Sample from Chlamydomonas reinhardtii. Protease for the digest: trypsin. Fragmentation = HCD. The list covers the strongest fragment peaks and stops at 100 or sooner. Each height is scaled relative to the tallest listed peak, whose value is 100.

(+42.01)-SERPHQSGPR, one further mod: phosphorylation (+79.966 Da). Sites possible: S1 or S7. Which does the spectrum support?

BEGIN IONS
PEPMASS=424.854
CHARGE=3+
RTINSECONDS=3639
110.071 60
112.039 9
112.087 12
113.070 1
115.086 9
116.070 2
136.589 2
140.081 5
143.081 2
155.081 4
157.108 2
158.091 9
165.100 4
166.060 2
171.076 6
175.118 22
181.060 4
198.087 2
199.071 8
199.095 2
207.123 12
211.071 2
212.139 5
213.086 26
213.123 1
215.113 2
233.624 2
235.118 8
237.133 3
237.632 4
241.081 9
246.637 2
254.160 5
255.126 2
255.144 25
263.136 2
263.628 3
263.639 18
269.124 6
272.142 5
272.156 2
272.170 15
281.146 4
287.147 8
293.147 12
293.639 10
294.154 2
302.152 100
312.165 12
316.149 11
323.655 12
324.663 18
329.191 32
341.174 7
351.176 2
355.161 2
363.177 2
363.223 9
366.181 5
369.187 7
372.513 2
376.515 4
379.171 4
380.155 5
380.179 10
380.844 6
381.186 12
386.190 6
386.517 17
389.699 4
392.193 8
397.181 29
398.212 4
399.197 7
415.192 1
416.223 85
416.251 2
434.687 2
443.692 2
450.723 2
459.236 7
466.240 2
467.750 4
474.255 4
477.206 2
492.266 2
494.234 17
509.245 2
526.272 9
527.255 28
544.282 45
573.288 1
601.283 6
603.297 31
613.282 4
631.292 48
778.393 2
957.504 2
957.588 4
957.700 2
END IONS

Localized to S1: (+42.01)-S(+79.97)ERPHQSGPR. y6²⁺ at 341.174, y4 at 416.223 and y5 at 544.282 can be explained by S1 but not by S7.

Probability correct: 99%
Assignments:
  175.118 y1
  272.170 y2
  136.589 y2²⁺
  329.191 y3
  165.100 y3²⁺
  416.223 y4
  544.282 y5
  341.174 y6²⁺
  778.393 y7
  389.699 y7²⁺
  467.750 y8²⁺
  157.108 y1-H2O
  158.091 y1-NH3
  254.160 y2-H2O
  255.144 y2-NH3
  312.165 y3-NH3
  398.212 y4-H2O
  399.197 y4-NH3
  526.272 y5-H2O
  527.255 y5-NH3
  263.639 y5-H2O²⁺
  381.186 y7-NH3²⁺
  459.236 y8-NH3²⁺
  241.081 b2-H3PO4
  397.181 b3-H3PO4
  199.095 b3-H3PO4²⁺
  494.234 b4-H3PO4
  631.292 b5-H3PO4
  316.149 b5-H3PO4²⁺
  380.179 b6-H3PO4²⁺
  392.193 prec-H3PO4³⁺
  155.081 int. GP
  207.123 int. PH-CO
  235.118 int. PH
  363.177 int. PHQ
  110.071 Imm-H
  112.087 Imm-R-NH3